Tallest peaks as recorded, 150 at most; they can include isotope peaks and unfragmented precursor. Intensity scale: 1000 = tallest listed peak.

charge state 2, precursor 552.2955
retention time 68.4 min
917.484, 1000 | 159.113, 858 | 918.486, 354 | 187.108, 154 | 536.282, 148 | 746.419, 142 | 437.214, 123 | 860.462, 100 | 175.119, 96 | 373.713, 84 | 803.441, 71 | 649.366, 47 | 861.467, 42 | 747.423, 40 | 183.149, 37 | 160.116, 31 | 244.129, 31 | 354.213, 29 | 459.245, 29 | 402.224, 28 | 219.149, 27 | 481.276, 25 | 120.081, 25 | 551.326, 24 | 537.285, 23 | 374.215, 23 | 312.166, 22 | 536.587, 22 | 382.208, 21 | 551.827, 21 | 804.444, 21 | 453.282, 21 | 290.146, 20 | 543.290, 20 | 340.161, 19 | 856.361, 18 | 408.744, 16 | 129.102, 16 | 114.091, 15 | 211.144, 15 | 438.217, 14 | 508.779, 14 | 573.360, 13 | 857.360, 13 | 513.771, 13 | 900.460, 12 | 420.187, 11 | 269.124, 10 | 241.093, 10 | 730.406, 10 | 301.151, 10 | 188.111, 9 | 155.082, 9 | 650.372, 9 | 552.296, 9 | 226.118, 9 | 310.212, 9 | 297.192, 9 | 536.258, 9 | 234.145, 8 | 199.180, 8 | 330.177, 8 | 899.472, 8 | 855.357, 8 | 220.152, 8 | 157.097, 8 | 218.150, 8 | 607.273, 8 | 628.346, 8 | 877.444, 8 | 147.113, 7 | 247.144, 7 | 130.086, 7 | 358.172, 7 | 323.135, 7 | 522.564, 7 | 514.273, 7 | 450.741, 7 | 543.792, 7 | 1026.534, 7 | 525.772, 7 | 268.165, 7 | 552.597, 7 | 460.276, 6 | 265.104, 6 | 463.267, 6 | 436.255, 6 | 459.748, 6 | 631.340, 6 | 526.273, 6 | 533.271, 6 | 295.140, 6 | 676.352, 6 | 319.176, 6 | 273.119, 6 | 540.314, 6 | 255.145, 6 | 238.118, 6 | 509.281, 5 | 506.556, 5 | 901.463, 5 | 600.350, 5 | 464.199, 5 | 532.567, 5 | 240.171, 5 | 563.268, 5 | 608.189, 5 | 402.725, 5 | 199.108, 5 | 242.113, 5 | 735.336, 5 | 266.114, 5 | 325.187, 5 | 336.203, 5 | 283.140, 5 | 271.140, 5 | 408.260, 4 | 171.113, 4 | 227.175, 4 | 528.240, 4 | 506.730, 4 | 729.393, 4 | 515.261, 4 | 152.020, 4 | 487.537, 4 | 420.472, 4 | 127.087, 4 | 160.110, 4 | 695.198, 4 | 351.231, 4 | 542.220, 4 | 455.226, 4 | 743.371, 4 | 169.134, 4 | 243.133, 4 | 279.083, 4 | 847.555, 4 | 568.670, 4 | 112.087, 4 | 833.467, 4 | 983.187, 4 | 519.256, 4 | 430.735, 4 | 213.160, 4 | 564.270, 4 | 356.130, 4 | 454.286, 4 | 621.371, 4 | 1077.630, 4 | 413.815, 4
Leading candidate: SVGGGPIVFDR
Reliability: confident
Not ruled out: none close
Mods: none
Calculated monoisotopic mass: 1102.5771 Da
Matched intensity: 85%
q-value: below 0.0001
Protein match: Glutamate-1-semialdehyde 2,1-aminomutase, chloroplastic (GSA, Q39566)
Residues: 66-76
Residues the ladder does not order: none
Assigned peaks:
112.09 imm. R-NH3
120.08 imm. F
127.09 int. GP-CO
129.10 int. VG-CO
155.08 int. GP
157.10 int. VG
159.11 a2
160.12 a2 iso1
175.12 y1
183.15 int. PI-CO
187.11 b2
188.11 b2 iso1
211.14 int. PI
213.16 int. IV
219.15 int. VF-CO
220.15 int. VF-CO iso1
226.12 b3-H2O
244.13 b3
247.14 int. VF
268.17 int. GPI
269.12 int. GGGP
271.14 int. VGGG
273.12 y2-NH3
283.14 b4-H2O
290.15 y2
301.15 b4
310.21 int. PIV
325.19 y5++
330.18 a5
340.16 b5-H2O
358.17 b5
373.71 y6++
374.22 y6++ iso1
402.22 y7++
402.73 y7++ iso1
420.19 y3-NH3
430.74 y8++
437.21 y3
438.22 y3 iso1
455.23 b6
459.25 y9++
459.75 y9++ iso1
508.78 y10++
509.28 y10++ iso1
519.26 y4-NH3
536.28 y4
537.29 y4 iso1
543.29 p-H2O++
543.79 p-H2O++ iso1
552.30 p++
649.37 y5
650.37 y5 iso1
729.39 y6-NH3
746.42 y6
747.42 y6 iso1
803.44 y7
804.44 y7 iso1
860.46 y8
861.47 y8 iso1
899.47 y9-H2O
900.46 y9-NH3
901.46 y9-NH3 iso1
917.48 y9
918.49 y9 iso1

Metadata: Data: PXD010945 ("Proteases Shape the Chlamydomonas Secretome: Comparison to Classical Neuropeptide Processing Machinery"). Biological source: Chlamydomonas reinhardtii. The proteins underwent trypsin digestion. Run on Orbitrap Fusion.